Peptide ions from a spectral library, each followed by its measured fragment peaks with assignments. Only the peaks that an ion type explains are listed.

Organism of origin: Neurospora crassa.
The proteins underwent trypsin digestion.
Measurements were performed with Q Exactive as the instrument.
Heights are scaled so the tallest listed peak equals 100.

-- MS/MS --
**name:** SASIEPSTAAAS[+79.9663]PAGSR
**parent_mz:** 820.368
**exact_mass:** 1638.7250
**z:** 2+
Product m/z  abundance %  assignment
131.082  10  a2
159.076  26  b2
173.129  33  int(SI-CO)
175.120  13  y1
185.092  9  int(PS)
201.123  20  int(SI)
226.119  10  int(PAG)
228.098  47  b3-H2O
243.135  9  int(IE)
246.108  38  b3
319.172  10  y3
330.167  8  int(SIE)
341.182  30  b4-H2O
470.228  8  b5-H2O
487.263  59  y5
627.324  19  y7-H3PO4
698.357  26  y8-H3PO4
769.399  17  y9-H3PO4
796.335  7  y8
870.441  10  y10-H3PO4
1054.527  100  y12-H3PO4
1152.497  14  y12
Confidence: very strong